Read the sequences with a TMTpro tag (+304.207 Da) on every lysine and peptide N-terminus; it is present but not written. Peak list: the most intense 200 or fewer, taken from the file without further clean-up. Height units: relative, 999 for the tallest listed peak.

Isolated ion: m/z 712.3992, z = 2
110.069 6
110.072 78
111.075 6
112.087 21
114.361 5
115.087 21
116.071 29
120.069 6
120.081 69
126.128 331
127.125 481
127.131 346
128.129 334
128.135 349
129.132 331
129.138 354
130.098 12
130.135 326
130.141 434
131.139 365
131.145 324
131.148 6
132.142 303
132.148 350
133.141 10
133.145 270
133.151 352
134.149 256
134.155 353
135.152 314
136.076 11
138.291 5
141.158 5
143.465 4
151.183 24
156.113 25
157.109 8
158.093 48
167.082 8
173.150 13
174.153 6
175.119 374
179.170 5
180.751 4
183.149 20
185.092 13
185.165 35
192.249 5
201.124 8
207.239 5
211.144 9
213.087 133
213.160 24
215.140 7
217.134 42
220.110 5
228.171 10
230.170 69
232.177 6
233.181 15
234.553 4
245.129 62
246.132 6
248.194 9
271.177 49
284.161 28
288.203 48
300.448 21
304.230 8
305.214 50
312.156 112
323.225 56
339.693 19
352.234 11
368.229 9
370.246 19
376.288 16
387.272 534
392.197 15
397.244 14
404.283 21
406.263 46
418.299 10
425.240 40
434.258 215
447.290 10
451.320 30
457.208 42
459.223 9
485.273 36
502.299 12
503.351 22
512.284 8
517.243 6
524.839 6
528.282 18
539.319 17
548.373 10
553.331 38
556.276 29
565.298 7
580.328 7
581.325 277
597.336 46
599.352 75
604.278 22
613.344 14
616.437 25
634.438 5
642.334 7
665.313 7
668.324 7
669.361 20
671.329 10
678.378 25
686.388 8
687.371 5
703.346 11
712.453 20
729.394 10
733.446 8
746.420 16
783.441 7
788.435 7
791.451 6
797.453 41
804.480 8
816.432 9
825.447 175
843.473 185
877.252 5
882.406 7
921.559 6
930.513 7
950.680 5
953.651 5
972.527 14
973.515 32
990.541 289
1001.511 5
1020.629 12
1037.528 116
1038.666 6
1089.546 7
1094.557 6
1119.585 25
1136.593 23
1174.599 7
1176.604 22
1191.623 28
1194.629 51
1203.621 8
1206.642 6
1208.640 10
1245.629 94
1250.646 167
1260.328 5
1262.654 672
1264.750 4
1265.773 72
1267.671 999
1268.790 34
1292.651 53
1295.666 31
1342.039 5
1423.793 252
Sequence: EFPFPDVLR
Estimated confidence: 99%
Molecular formula: C62[13C]7H103N13[15N]2O17 | Theoretical neutral mass: 1422.7832 Da | Mass error: +0.5 ppm | Intensity explained: 74% | Protein match: TBC1 domain family member 17 (TBC1D17, Q9HA65) | Order not shown by the fragments: none
Identified fragments:
175.119,y1
288.203,y2
387.272,y3
502.299,y4
599.352,y5
746.420,y6
843.473,y7
990.541,y8
434.258,b1
581.325,b2
678.378,b3
825.447,b4
1037.528,b6
1136.593,b7
157.109,y1-H2O
158.093,y1-NH3
271.177,y2-NH3
370.246,y3-NH3
485.273,y4-NH3
729.394,y6-NH3
972.527,y8-H2O
973.515,y8-NH3
406.263,a1
553.331,a2
797.453,a4
1423.793,precursor
185.092,int(PD-CO)
185.165,int(VL-CO)
213.087,int(PD)
213.160,int(VL)
217.134,int(FP-CO)
245.129,int(FP)
312.156,int(PDV)
392.197,int(FPF)
425.240,int(PDVL)
457.208,int(PFPD)
459.223,int(FPDV)
556.276,int(PFPDV)
669.361,int(PFPDVL)
112.087,R-NH3 immonium
120.081,F immonium
305.214,intact tag
126.128,reporter ion
127.125,reporter ion
127.131,reporter ion
128.129,reporter ion
128.135,reporter ion
129.132,reporter ion
129.138,reporter ion
130.135,reporter ion
130.141,reporter ion
131.139,reporter ion
131.145,reporter ion
131.148,reporter ion
132.142,reporter ion
132.148,reporter ion
133.141,reporter ion
133.145,reporter ion
133.151,reporter ion
134.149,reporter ion
134.155,reporter ion
135.152,reporter ion
246.132,int(FP) iso1

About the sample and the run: Sample from Homo sapiens. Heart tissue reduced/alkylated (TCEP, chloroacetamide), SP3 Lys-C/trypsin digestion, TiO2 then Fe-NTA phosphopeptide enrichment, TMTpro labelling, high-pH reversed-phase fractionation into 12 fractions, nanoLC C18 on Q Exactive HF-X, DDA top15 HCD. The proteins had been digested by trypsin. Instrument of acquisition: Q Exactive HF-X. Note that fragments of known charge are reported as if singly charged.